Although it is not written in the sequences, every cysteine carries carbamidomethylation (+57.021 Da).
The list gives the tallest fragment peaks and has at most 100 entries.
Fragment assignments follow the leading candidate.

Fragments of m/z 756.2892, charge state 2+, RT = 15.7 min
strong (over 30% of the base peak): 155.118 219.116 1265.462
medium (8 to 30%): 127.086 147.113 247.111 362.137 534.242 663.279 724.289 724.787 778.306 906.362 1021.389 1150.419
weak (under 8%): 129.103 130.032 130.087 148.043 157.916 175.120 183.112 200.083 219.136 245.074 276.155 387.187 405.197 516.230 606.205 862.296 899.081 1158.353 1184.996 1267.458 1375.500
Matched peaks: 219.12 [a2]; 1265.46 [y10]; 247.11 [b2]; 1021.39 [y8]; 778.31 [y6]; 362.14 [b3]; 147.11 [y1]; 663.28 [y5]; 724.79 [parent-CH4SO^2+ isotope]; 724.29 [parent-CH4SO^2+]; 1150.42 [y9]; 906.36 [y7]; 534.24 [y4]; 276.16 [y2]; 245.07 [internal-DE]; 130.09 [y1-NH3]; 405.20 [y3]; 606.21 [b5]; 387.19 [y3-H2O]; 516.23 [y4-H2O]; 183.11 [b2-CH4SO]; 129.10 [y1-H2O]
ID: M(ox)VDEDQDEEEEK (0.99)
Mods: oxidation on M1 | Molecular formula: C58H90N14O31S | Backbone bonds with an ion: 10 of 11 | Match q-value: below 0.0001 | Protein: Complexin-4 (Cplx4, Q80WM3) | Organism: Mus musculus | Neutral mass: 1510.564 Da

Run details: Origin (species): Mus musculus. The enzyme used for digestion was trypsin. The instrument was Q Exactive, and the fragmentation method was HCD.